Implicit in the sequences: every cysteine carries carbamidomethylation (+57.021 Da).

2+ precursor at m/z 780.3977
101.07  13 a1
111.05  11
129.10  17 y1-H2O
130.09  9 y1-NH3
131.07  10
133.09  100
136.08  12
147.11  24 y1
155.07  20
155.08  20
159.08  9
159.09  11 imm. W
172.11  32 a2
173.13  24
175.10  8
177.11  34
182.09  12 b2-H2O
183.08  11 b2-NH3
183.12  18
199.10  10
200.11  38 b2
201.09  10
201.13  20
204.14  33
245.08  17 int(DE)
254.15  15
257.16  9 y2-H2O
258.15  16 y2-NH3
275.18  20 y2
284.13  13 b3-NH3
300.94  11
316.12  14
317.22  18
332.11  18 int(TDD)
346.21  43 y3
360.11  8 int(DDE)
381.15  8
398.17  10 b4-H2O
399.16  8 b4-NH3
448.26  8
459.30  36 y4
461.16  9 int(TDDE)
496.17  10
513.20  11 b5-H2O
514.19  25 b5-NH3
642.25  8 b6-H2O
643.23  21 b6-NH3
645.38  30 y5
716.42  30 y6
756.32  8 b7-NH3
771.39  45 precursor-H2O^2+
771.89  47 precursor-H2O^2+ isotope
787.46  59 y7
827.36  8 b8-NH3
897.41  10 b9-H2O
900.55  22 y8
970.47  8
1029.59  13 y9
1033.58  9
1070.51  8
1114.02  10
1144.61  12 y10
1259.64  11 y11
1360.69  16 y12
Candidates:
1) QATDDEIAAWLAQK (confidence 99%)
Modifications: none | Theoretical neutral mass: 1558.7627 Da | Precursor mass error: +11.6 ppm | Explained intensity: 62% | Bond coverage: 12 of 13 | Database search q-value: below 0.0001 | Neutral mass: 1558.781 Da | Residues the ladder does not order: Q1-A2

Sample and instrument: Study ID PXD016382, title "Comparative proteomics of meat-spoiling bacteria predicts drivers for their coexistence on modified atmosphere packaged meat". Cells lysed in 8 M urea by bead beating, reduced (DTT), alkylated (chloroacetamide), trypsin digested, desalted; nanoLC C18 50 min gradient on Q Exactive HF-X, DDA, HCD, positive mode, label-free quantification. Experimental condition: material: bacterial cells; medium: meat simulation medium; time: exponential growth phase. Digestion of the proteins employed trypsin. Mass spectrometer: Q Exactive HF-X. Fragmentation method: HCD.